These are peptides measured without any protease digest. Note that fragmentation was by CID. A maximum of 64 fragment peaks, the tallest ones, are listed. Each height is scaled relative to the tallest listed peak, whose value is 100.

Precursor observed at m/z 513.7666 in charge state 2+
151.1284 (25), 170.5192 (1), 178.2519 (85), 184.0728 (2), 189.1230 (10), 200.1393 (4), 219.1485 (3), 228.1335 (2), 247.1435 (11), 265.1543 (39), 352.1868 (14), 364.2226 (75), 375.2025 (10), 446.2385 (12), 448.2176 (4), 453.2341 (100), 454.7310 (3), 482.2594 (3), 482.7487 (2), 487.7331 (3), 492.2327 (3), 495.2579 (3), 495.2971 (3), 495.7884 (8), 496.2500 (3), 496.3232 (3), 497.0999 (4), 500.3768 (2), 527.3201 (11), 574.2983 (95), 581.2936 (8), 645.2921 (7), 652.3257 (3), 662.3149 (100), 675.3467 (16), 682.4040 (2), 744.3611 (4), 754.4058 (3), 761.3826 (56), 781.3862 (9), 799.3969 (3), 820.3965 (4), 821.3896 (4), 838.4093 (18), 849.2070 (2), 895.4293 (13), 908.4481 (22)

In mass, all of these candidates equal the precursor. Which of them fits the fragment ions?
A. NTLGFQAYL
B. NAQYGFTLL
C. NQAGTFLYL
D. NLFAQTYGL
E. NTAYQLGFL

NLFAQTYGL, option D. Matches among the b and y ions: 1 for A, 1 for B, 1 for C, 13 for D and 1 for E.

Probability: 99%
Labelled peaks: 453.2341 is y4; 574.2983 is b5; 838.4093 is b7; 675.3467 is b6; 352.1868 is y3; 895.4293 is b8; 446.2385 is b4; 189.1230 is y2; 375.2025 is b3; 781.3862 is y7-H2O; 581.2936 is y5; 820.3965 is b7-H2O; 448.2176 is internal FAQT; 200.1393 is a2; 821.3896 is b7-NH3; 652.3257 is y6; 799.3969 is y7; 228.1335 is b2
Further peaks fit a co-eluting peptide: YLDNGVVFV, charge 2, m/z 513.27; its peaks: 265.1543 is y2; 364.2226 is y3; 662.3149 is b6; 761.3826 is b7; 908.4481 is b8